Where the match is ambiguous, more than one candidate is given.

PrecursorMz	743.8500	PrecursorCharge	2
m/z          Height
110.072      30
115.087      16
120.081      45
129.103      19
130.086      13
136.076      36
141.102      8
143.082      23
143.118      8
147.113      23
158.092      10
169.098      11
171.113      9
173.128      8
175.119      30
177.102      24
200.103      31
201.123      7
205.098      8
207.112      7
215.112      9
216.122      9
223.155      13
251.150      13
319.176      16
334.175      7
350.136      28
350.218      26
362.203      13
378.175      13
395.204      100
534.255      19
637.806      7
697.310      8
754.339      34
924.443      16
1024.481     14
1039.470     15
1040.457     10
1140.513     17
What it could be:
#1 AAGFTDGLGYGDNTK - very likely, 90%
PTMs: none | Precursor error: +8.0 ppm | Bonds covered: 10 of 14 | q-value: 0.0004 | Organism: Caenorhabditis elegans | Neutral mass: 1485.685 Da | Specificity: one end was not made by the enzyme | Residues the ladder does not order: G7-L8, G11-D12, N13-T14
Assigned peaks: 115.087 is a2; 120.081 is imm(F); 129.103 is y1-H2O; 130.086 is y1-NH3; 136.076 is imm(Y); 143.082 is b2; 143.118 is internal-GL-CO; 147.113 is y1; 171.113 is internal-GL; 177.102 is internal-GF-CO; 200.103 is b3; 205.098 is internal-GF; 334.175 is internal-LGY; 362.203 is y3; 534.255 is y5; 697.310 is y6; 754.339 is y7; 924.443 is y9; 1039.470 is y10; 1140.513 is y11

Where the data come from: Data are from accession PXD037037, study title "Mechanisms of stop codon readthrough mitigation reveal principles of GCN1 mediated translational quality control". The study's record names Caenorhabditis elegans and Homo sapiens. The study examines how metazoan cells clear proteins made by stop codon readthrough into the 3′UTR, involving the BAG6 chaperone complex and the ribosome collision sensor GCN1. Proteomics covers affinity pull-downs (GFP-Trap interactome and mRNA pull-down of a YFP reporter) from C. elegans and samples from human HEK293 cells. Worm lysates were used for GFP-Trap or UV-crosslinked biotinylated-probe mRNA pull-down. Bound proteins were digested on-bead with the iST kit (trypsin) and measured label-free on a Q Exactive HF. Protease for the digest: trypsin. The measurements used Q Exactive HF as the mass spectrometer and HCD for fragmentation.